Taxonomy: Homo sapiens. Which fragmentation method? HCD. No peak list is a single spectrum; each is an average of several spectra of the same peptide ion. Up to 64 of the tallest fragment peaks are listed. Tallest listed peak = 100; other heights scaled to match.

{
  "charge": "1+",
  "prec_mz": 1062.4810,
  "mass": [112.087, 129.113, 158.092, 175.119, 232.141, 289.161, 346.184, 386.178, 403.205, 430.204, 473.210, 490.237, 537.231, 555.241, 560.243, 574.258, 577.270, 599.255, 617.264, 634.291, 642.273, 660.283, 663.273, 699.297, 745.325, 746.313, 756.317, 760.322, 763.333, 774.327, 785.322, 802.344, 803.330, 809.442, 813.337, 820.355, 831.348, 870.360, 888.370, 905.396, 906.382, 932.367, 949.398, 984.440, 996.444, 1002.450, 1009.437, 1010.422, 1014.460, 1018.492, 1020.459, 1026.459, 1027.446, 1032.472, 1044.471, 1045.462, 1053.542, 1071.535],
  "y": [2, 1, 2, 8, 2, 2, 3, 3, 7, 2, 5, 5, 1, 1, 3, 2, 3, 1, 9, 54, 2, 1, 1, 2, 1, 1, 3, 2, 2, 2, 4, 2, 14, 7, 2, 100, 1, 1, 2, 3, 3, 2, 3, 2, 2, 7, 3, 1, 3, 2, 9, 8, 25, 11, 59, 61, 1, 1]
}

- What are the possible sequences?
  LEGEGSSGGGGR (prob. 0.99)

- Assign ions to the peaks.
  * 112.087 = imm(R-NH3)
* 129.113 = imm(R)
* 175.119 = y1
* 232.141 = y2
* 289.161 = y3
* 346.184 = y4
* 403.205 = y5
* 473.210 = y6-NH3
* 490.237 = y6
* 555.241 = b6-H2O
* 560.243 = y7-NH3
* 577.270 = y7
* 617.264 = y8-NH3
* 634.291 = y8
* 642.273 = b7-H2O
* 660.283 = b7
* 699.297 = b8-H2O
* 745.325 = y9-H2O
* 746.313 = y9-NH3
* 756.317 = b9-H2O
* 763.333 = y9
* 774.327 = b9
* 802.344 = y10-H2O
* 803.330 = y10-NH3
* 813.337 = b10-H2O
* 820.355 = y10
* 831.348 = b10
* 870.360 = b11-H2O
* 888.370 = b11
* 932.367 = y11-NH3
* 949.398 = y11
* 1044.471 = parent-H2O
* 1045.462 = parent-NH3

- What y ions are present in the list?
  y1, y2, y3, y4, y5, y6, y7, y8, y9, y10 and y11.

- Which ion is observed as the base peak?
  m/z 820.355 represents y10, namely the last 10 residues (GEGSSGGGGR), charge 1+.